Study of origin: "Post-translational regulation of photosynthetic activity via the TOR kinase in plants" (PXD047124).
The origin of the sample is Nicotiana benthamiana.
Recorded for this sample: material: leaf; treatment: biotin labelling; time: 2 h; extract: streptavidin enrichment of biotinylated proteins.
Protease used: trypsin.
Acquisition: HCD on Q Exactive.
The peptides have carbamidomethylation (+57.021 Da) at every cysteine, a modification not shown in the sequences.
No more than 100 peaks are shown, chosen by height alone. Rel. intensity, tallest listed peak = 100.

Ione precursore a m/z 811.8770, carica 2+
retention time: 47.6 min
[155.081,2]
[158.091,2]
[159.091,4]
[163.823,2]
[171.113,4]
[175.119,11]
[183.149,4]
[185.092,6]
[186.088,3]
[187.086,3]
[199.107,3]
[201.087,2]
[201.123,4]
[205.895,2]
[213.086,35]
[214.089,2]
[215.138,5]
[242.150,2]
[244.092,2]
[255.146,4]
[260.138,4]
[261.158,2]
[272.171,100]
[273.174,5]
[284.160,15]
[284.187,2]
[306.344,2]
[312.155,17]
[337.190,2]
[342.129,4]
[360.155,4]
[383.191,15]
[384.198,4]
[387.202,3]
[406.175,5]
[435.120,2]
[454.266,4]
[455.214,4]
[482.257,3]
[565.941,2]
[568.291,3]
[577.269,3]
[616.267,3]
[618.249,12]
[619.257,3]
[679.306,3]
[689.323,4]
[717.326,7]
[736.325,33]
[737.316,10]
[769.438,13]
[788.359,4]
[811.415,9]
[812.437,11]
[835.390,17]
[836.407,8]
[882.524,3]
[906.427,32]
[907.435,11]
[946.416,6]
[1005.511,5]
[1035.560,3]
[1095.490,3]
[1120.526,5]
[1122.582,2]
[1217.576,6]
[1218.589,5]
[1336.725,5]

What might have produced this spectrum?
1) [-17.0265]-QFFPDVAVGYEDPR - very strong

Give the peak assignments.
158.091 -> y1-17, 171.113 -> internal-VA, 175.119 -> y1, 185.092 -> internal-PD-28, 213.086 -> internal-PD, 214.089 -> internal-PD iso1, 255.146 -> y2-17, 272.171 -> y2, 273.174 -> y2 iso1, 312.155 -> internal-PDV, 342.129 -> internal-EDP, 360.155 -> internal-FPD, 383.191 -> internal-PDVA, 384.198 -> internal-PDVA iso1, 387.202 -> y3, 406.175 -> b3, 482.257 -> internal-PDVAV, 618.249 -> b5, 619.257 -> b5 iso1, 679.306 -> y5, 689.323 -> a6, 717.326 -> b6, 736.325 -> y6, 788.359 -> b7, 835.390 -> y7, 906.427 -> y8, 907.435 -> y8 iso1, 1005.511 -> y9, 1120.526 -> y10, 1217.576 -> y11, 1218.589 -> y11 iso1

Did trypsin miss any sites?
The peptide contains none.